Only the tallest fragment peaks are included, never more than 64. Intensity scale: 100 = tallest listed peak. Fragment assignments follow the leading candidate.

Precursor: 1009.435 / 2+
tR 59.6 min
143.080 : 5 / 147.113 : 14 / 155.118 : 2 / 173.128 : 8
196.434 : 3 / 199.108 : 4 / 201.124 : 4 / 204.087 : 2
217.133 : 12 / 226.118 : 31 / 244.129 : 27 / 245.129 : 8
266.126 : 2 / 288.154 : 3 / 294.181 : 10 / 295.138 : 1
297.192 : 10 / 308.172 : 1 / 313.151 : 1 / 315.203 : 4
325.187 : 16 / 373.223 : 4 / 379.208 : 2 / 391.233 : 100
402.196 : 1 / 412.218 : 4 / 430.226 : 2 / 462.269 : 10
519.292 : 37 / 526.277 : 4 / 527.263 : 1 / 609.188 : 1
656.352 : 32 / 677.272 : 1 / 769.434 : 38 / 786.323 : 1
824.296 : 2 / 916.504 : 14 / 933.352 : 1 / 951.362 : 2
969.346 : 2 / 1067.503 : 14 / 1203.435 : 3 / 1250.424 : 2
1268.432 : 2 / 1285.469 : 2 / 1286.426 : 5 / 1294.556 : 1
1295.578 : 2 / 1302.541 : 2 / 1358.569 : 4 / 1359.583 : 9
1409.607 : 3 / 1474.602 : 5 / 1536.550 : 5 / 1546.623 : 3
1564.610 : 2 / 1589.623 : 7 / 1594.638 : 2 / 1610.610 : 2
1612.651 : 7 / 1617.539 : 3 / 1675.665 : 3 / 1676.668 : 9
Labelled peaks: y1 147.113, y2 294.181, y3 391.233, y4 462.269, y5 519.292, y6 656.352, y7 769.434, y8 916.504, y9 1067.503, y12 1358.569, y15 1675.665, b2 143.080, b3 244.129, b5 430.226, b10 951.362, y3-H2O 373.223, y13-CH4SO 1409.607, b3-H2O 226.118, b4-H2O 325.187, b5-H2O 412.218, b9-H2O 786.323, b10-H2O 933.352, TV-CO internal 173.128, TV internal 201.124, PF-CO internal 217.133, PF internal 245.129, HGA internal 266.126, TVS internal 288.154, LHG internal 308.172, LHGA internal 379.208
Rank 1: AATVSDDGSM(+15.99)C(+47.98)FLHGAPFK (90%)
Modified residues: oxidation on M10 and trioxidation on C11 | Monoisotopic mass: 2016.8557 Da | Matched intensity: 79% | Protein match: Anaphase-promoting complex subunit 4-like WD40 domain-containing protein (SMACR_06119, A0A8S8ZWC2) | Protein positions: 161-179 | Protein's organism: Sordaria macrospora | Measured neutral mass: 2016.855 Da

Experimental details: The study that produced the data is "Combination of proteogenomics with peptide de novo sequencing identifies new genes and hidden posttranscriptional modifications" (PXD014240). Sample from Sordaria macrospora. Experimental condition: strain: R19027 (wild type); genotype: wild type; genome: PRJNA391581; material: mycelium; time: 7 days; medium: BMM liquid medium; method: trypsin digestion, pH 8. Proteins were proteolysed with trypsin.